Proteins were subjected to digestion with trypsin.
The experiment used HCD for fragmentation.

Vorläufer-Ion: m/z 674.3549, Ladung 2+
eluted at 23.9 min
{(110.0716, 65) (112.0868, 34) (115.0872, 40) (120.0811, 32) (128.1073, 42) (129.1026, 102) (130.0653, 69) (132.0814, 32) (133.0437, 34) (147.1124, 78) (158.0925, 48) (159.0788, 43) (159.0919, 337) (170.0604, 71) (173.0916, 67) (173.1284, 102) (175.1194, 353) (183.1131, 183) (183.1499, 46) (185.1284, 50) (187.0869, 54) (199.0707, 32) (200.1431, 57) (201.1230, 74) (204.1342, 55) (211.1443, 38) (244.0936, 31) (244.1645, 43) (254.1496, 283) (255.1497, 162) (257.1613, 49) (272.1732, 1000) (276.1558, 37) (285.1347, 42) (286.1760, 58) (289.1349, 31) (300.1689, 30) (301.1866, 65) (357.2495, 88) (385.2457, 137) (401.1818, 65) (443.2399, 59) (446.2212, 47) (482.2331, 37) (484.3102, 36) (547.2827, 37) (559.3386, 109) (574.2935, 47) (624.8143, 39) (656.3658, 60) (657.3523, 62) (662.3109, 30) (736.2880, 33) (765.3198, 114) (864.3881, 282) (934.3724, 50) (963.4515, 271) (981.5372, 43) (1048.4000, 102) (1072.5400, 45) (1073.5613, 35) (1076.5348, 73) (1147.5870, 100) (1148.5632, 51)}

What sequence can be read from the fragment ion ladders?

From precursor m/z 674.3549 and charge 2+, the neutral mass comes to 1346.695 Da.

y ions, from the C-terminus, starting at water plus a proton (19.018):
y1 147.1124: +128.0946 = K
y2 276.1558: +129.0434 = E
y4 547.2827: +271.1269 = perhaps D + R (order unknown)
y5 662.3109: +115.0282 = D
y6 765.3198: +103.0089 = C
y7 864.3881: +99.0683 = V
y8 963.4515: +99.0634 = V
y9 1076.5348: +113.0833 = L/I
y10 1147.5870: +71.0522 = A
Subtracting the last y ion from MH+: 200.12 = perhaps L/I + S, or T + V (order unknown)

b series read N-terminus first; origin at a proton (1.007):
b2 201.1230: +200.1157 = perhaps L/I + S, or T + V (order unknown)
b4 385.2457: +184.1227 = perhaps A + L/I (order unknown)
b5 484.3102: +99.0645 = V
b? 1072.5400: +588.2298 = a gap, not read here
Spacing between the final b ion and MH+ minus water: 257.15 = perhaps E + K, or R + T (order unknown)

The steps fix [gap 200.1157]ALVVCD[gap 271.1269]EK, where a mass stands for residues that they leave open. Any L could be I.

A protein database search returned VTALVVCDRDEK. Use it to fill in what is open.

200.1157: VT, 200.116 by calculation
271.1269: RD, 271.128 by calculation
Whole peptide: calculated 1346.686 Da, measured 1346.695.

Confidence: almost certain
Fragment ions: 254.1496 -> b3-H2O | 864.3881 -> y7 | 963.4515 -> y8 | 183.1131 -> b2-H2O | 385.2457 -> b4 | 765.3198 -> y6 | 129.1026 -> y1-H2O | 173.1284 -> a2 | 1147.5870 -> y10 | 357.2495 -> a4 | 147.1124 -> y1 | 201.1230 -> b2 | 1076.5348 -> y9 | 286.1760 -> internal TAL | 574.2935 -> y10^2 | 1072.5400 -> b10 | 244.1645 -> a3 | 624.8143 -> y11^2 | 482.2331 -> y8^2 | 547.2827 -> y4 | 276.1558 -> y2 | 484.3102 -> b5 | 112.0868 -> imm(R-NH3) | 662.3109 -> y5